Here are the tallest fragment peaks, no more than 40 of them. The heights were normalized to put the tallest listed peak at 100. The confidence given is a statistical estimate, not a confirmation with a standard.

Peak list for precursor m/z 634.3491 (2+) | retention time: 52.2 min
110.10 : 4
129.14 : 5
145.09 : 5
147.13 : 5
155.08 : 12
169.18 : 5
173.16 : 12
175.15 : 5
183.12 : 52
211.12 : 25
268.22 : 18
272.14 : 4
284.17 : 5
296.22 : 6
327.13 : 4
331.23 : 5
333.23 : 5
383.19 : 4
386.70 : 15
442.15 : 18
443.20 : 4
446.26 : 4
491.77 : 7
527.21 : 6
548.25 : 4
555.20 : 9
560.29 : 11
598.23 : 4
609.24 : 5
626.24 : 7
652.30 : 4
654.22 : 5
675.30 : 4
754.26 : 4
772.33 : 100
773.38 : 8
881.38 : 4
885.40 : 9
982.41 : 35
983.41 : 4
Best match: ATLPLPDNDLAK (99%)
Mods: none
Molecular formula: C56H94N14O19
Precursor mass error: +1.3 ppm
Bond coverage: 9 of 11
Organism: Salmonella phage
Order not shown by the fragments: A1-T2, L10-A11
What each peak is:
- 772.33: y7
- 982.41: y9
- 268.22: b3-H2O
- 386.70: y7 2+
- 155.08: b2-H2O
- 173.16: b2
- 560.29: y5
- 885.40: y8
- 773.38: y7 iso1
- 491.77: y9 2+
- 331.23: y3
- 147.13: y1
- 145.09: a2
- 129.14: y1-H2O
- 983.41: y9 iso1
- 446.26: y4
- 675.30: y6
- 548.25: y10 2+
- 383.19: b4
- 754.26: y7-H2O

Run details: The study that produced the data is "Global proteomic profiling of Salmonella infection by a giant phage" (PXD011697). The sample was sourced from Salmonella phage SPN3US. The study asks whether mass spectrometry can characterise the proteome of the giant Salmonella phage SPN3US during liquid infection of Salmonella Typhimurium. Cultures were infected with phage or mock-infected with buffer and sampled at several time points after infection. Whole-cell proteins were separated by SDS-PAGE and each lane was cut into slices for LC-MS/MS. Conditions of this sample: material: cells; medium: M9CA medium with glucose. The digest was prepared with trypsin. Spectra from Orbitrap Fusion Lumos. Fragment m/z values are accurate only to about 0.5.